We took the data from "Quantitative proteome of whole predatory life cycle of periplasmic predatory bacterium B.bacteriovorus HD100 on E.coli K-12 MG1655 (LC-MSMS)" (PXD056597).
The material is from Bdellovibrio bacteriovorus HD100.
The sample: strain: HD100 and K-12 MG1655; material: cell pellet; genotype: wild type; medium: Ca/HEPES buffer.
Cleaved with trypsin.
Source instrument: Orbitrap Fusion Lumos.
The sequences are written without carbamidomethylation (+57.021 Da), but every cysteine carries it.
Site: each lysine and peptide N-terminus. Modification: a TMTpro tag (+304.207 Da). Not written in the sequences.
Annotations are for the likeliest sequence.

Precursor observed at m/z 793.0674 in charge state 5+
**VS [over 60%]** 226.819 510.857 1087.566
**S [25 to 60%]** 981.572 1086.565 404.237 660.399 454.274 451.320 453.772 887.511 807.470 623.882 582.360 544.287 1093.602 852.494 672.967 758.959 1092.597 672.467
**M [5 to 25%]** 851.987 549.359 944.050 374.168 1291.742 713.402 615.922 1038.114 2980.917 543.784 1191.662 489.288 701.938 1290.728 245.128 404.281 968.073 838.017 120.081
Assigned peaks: 701.94 y10++; 758.96 y11++ +N; 851.99 y13++ +DA; 887.51 y14++ +A; 944.05 y15++ +I; 404.28 b1+ +V; 510.86 b4++ +LAK; 615.92 b6++ +PL; 672.47 b7++ +I; 838.02 b10++ +DES; 981.57 b13++ +TGE; 1038.11 b14++ +I; 672.97 b7++ M+1; 852.49 y13++ M+1
First choice: VLAKPLIDESTGEIIADANAELNAAIIKR
Confidence in the match: 90%
Other possibilities: nothing close
Explained intensity: 33%
Taxon: Bdellovibrio bacteriovorus
Order not fixed by the main ion series: L2-K4, P5-L6, D8-S10, T11-E13, D17-A18, A20-R29